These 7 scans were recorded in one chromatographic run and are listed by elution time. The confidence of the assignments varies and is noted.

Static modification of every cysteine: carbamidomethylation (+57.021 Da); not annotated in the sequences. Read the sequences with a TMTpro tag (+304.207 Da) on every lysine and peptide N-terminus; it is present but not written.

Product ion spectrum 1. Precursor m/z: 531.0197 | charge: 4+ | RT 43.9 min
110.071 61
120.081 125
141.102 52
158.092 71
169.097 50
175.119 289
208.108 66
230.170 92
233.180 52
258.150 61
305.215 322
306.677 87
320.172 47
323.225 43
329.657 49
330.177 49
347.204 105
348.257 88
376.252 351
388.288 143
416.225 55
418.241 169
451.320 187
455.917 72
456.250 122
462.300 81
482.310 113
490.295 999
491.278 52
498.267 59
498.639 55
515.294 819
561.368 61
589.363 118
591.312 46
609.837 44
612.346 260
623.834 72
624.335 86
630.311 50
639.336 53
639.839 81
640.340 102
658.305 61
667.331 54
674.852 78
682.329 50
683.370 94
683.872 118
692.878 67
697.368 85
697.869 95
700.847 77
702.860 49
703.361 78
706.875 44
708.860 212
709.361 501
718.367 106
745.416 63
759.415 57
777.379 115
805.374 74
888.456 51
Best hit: ANVSS(ph)PHREFPPATAR
Estimated confidence: 0.75
Runners-up: ANVS(ph)SPHREFPPATAR, 0.25
Marked peaks for the first candidate: 490.295 is b2 | 515.294 is y5 | 376.252 is b1 | 305.215 is cleaved tag | 175.119 is y1 | 612.346 is y6 | 418.241 is y4 | 120.081 is Imm-F | 589.363 is b3 | 347.204 is y3 | 640.340 is y11++ M+1 | 348.257 is a1 | 306.677 is y6++ | 462.300 is a2 | 639.839 is y11++ | 158.092 is y1-NH3 | 745.416 is b5-H3PO4 | 561.368 is a3 | 258.150 is y5++ | 110.071 is Imm-H | 498.267 is y5-NH3 | 759.415 is y7 | 667.331 is internal PHREF | 141.102 is internal PA-CO | 888.456 is y8 | 169.097 is internal PA | 330.177 is y3-NH3 | 591.312 is y10++

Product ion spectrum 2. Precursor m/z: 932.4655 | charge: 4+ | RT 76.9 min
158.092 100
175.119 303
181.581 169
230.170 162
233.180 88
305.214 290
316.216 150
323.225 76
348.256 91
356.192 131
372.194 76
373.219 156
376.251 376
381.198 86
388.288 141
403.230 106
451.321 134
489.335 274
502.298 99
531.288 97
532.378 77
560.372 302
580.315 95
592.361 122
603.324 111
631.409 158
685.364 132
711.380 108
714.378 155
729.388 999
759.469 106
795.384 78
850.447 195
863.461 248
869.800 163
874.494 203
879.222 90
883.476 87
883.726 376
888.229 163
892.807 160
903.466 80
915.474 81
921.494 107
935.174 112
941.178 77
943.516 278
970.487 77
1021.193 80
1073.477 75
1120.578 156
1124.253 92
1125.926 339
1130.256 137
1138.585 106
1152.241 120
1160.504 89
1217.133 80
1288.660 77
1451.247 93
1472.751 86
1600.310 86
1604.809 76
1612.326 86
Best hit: ALAAGADS(ph)PKTEEARPSPAPGPGT(ph)PTGTPTR
Estimated confidence: 0.55
Runners-up: ALAAGADS(ph)PKTEEARPS(ph)PAPGPGTPTGTPTR, 0.35
Marked peaks for the first candidate: 729.388 is y7 | 376.251 is b1 | 175.119 is y1 | 560.372 is b3 | 305.214 is cleaved tag | 943.516 is b8-H3PO4 | 489.335 is b2 | 874.494 is b7 | 850.447 is y18-H3PO4++ | 631.409 is b4 | 373.219 is y3 | 1120.578 is y12-H3PO4 | 356.192 is y3-NH3 | 711.380 is y7-H2O | 759.469 is b6 | 158.092 is y1-NH3 | 531.288 is y5 | 348.256 is a1 | 1472.751 is y16-H3PO4 | 532.378 is a3 | 1288.660 is y14-H3PO4

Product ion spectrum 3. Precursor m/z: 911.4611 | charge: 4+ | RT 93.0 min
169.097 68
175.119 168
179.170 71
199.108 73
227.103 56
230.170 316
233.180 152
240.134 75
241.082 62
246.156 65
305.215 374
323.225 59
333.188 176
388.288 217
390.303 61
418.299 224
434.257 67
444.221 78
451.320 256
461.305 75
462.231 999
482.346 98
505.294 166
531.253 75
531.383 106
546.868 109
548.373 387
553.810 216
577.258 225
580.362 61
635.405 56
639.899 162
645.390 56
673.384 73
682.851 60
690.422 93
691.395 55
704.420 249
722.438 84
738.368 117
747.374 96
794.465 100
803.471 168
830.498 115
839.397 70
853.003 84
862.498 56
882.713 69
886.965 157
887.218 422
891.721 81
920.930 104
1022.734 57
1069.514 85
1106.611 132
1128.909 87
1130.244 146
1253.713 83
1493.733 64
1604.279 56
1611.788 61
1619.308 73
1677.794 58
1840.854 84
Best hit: LLKEGEEPTVYS(ph)DEEEPKDESAR
Estimated confidence: 0.99
Marked peaks: 462.231 is y4 | 887.218 is precursor-H3PO4++++ M+1 | 305.215 is cleaved tag | 704.420 is b7++ | 577.258 is y5 | 418.299 is b1 | 553.810 is y7++ | 333.188 is y3 | 803.471 is b9++ | 175.119 is y1 | 639.899 is b6++ | 886.965 is precursor-H3PO4++++ | 1106.611 is y7 | 738.368 is y10-H2O++ | 546.868 is b4++ | 531.383 is b2 | 920.930 is y13-H3PO4++ | 794.465 is b9-H2O++ | 482.346 is b3++ | 747.374 is y10++ | 1069.514 is y16-H3PO4++ | 853.003 is b10++ | 1840.854 is y13-H3PO4 | 444.221 is y4-H2O | 199.108 is internal PT | 839.397 is y12-H3PO4++ | 246.156 is y2 | 1493.733 is y10 | 390.303 is a1 | 682.851 is y9++ | 1677.794 is y12-H3PO4 | 1604.279 is y22-H2O++ | 645.390 is internal PKD | 227.103 is internal EP

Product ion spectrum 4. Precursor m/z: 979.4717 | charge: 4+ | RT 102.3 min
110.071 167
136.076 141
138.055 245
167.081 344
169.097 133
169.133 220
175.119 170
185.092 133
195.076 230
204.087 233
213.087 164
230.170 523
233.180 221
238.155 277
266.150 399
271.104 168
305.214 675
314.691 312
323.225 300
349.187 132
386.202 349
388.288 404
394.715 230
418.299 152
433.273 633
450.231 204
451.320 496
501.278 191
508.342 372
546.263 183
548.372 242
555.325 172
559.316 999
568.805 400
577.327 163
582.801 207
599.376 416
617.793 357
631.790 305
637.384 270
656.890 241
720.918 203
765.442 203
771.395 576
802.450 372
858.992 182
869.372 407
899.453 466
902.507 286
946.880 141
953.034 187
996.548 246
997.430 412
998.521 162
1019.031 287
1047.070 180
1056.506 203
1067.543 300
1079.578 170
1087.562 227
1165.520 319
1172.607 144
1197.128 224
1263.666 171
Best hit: QGS(ph)PDQVS(ph)PVSEM(ox)TSTSLYQDKQEGK
Estimated confidence: 0.98
Marked peaks: 559.316 is b3-H3PO4 | 305.214 is cleaved tag | 433.273 is b1 | 771.395 is b5-H3PO4 | 451.320 is y1 | 899.453 is b6-H3PO4 | 599.376 is y5++ | 997.430 is b6 | 869.372 is b5 | 802.450 is y8++ | 508.342 is y2 | 1165.520 is b8-H3PO4 | 902.507 is y10++ | 637.384 is y3 | 996.548 is y12++ | 656.890 is y6++ | 720.918 is y7++ | 765.442 is y4 | 953.034 is y11++ | 858.992 is y9++ | 1047.070 is y13++ | 213.087 is internal PD | 998.521 is b7-H3PO4 | 136.076 is Imm-Y | 185.092 is internal PD-CO

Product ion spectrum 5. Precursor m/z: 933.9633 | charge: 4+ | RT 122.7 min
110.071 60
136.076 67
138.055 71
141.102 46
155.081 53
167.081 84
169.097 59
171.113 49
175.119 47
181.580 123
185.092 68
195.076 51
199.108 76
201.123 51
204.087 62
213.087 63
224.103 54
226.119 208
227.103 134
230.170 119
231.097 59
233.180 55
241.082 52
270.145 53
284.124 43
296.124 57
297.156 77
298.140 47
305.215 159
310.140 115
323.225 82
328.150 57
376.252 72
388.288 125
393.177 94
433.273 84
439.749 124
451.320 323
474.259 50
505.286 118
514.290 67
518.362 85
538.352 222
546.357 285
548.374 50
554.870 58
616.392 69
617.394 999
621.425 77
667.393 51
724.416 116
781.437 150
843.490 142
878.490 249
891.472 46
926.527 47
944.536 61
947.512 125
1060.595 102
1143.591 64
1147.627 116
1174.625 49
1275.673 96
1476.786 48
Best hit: AGLAPETTETPAGASETAQATDLSLS(ph)PGGESK
Estimated confidence: 0.99
Marked peaks: 617.394 is b4 | 451.320 is y1 | 546.357 is b3 | 878.490 is y6 | 538.352 is y2 | 226.119 is internal PAG | 305.215 is cleaved tag | 781.437 is y5 | 843.490 is b6 | 227.103 is internal PE | 947.512 is y7-H3PO4 | 439.749 is y6++ | 724.416 is y4 | 1147.627 is y9-H3PO4 | 310.140 is internal PET-H2O | 1060.595 is y8-H3PO4 | 1275.673 is b10 | 518.362 is a3 | 433.273 is b2 | 297.156 is internal PAGA | 199.108 is internal TP | 376.252 is b1 | 213.087 is internal ET-H2O | 944.536 is b7 | 169.097 is internal AP | 231.097 is internal ET | 328.150 is internal PET | 155.081 is internal PG | 270.145 is internal TPA | 201.123 is internal LS | 667.393 is y3 | 474.259 is y7-H3PO4++ | 1174.625 is b9 | 171.113 is internal GL | 1476.786 is y12-H3PO4 | 298.140 is internal APE | 926.527 is b7-H2O | 141.102 is internal AP-CO

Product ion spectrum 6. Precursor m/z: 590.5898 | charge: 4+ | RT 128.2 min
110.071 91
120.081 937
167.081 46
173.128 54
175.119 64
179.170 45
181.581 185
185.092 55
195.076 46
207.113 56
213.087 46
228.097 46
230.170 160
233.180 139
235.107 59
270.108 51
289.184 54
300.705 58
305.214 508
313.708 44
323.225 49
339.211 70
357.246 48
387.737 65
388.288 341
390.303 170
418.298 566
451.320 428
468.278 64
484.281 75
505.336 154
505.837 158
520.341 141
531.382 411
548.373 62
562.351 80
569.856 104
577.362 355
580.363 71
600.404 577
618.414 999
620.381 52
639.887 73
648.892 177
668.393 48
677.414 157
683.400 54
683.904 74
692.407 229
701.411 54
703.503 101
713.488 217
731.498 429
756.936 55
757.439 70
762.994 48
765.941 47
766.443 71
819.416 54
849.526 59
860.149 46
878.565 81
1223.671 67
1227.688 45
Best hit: IISIFSGTEKGS(ph)K
Estimated confidence: 0.99
Marked peaks: 618.414 is b3 | 120.081 is Imm-F | 600.404 is b3-H2O | 418.298 is b1 | 305.214 is cleaved tag | 731.498 is b4 | 451.320 is y1 | 531.382 is b2 | 577.362 is y3-H3PO4 | 692.407 is y8-H3PO4++ | 713.488 is b4-H2O | 648.892 is y7-H3PO4++ | 390.303 is a1 | 505.837 is y4-H3PO4++ M+1 | 505.336 is y4-H3PO4++ | 520.341 is y2-H3PO4 | 569.856 is y5-H3PO4++ | 703.503 is a4 | 878.565 is b5 | 562.351 is internal EK | 766.443 is y9-H3PO4++ M+1 | 235.107 is internal FS | 207.113 is internal FS-CO | 289.184 is y3-H3PO4++ | 620.381 is y6-H3PO4++ | 765.941 is y9-H3PO4++

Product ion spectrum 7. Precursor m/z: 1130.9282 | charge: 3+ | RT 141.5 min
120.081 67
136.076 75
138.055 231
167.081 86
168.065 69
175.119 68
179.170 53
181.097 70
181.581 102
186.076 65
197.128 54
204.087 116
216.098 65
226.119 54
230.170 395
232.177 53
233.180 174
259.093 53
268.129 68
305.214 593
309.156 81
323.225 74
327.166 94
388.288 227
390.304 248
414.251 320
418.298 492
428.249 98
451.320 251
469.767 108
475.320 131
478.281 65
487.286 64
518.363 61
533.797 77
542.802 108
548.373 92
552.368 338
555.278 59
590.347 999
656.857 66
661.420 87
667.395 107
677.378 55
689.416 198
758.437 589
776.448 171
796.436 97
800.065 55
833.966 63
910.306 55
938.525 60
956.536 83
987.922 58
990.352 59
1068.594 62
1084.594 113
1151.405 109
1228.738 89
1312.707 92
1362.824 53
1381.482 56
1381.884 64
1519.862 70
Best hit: LGDVSPT(ph)QIDVSQFGSFKEDTK
Estimated confidence: 0.65
Runners-up: LGDVS(ph)PTQIDVSQFGSFKEDTK, 0.35
Marked peaks for the first candidate: 590.347 is b3 | 305.214 is cleaved tag | 758.437 is b5-H2O | 418.298 is b1 | 552.368 is y2 | 451.320 is y1 | 390.304 is a1 | 689.416 is b4 | 776.448 is b5 | 475.320 is b2 | 1084.594 is b8-H3PO4 | 667.395 is y3 | 796.436 is y4 | 1312.707 is b10-H3PO4 | 1228.738 is y5 | 661.420 is a4 | 956.536 is b7-H3PO4 | 1519.862 is y8 | 120.081 is Imm-F | 216.098 is internal SQ | 833.966 is y9++ | 677.378 is internal KED

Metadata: The sample was taken from Homo sapiens. Experimental condition: material: cortical organoids. Digestion enzyme: trypsin. The spectra come from Orbitrap Fusion Lumos, and fragmentation was by HCD.